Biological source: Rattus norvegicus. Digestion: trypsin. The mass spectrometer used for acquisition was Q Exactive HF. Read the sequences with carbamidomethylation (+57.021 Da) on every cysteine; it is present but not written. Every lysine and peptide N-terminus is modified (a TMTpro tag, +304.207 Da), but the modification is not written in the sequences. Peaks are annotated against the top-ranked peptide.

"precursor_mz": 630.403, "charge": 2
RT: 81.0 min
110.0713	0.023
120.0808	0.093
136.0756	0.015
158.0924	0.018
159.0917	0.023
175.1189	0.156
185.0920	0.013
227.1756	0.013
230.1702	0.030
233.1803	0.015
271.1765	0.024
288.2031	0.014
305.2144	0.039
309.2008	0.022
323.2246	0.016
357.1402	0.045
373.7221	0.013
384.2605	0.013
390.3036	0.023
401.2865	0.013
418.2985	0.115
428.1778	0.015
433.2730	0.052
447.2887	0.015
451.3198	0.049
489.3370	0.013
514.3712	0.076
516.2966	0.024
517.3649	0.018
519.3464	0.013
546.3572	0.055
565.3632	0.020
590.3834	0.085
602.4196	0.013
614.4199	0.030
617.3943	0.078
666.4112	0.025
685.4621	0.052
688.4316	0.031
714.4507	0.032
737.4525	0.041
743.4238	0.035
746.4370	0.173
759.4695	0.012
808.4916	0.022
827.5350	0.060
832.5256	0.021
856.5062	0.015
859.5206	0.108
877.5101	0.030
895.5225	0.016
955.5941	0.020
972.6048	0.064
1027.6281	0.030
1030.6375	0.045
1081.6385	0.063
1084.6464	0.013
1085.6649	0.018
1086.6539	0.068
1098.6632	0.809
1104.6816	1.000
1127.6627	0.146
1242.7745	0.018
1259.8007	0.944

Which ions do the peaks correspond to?
175.1189 is y1 +R, 288.2031 is y2 +L, 401.2865 is y3 +L, 514.3712 is y4 +I, 714.4507 is y6 +AE, 827.5350 is y7 +L, 433.2730 is b1 +Q, 546.3572 is b2 +L, 617.3943 is b3 +A, 746.4370 is b4 +E, 859.5206 is b5 +I, 972.6048 is b6 +L, 158.0924 is y1-NH3, 271.1765 is y2-NH3, 384.2605 is y3-NH3, 1259.8007 is parent, 305.2144 is whole tag

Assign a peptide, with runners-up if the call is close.
QLAEILLR
Assignment confidence: high, 99%
Close rivals: none found

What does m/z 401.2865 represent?
That's y3 at m/z 401.2865, in other words the last 3 residues (LLR), charge 1+.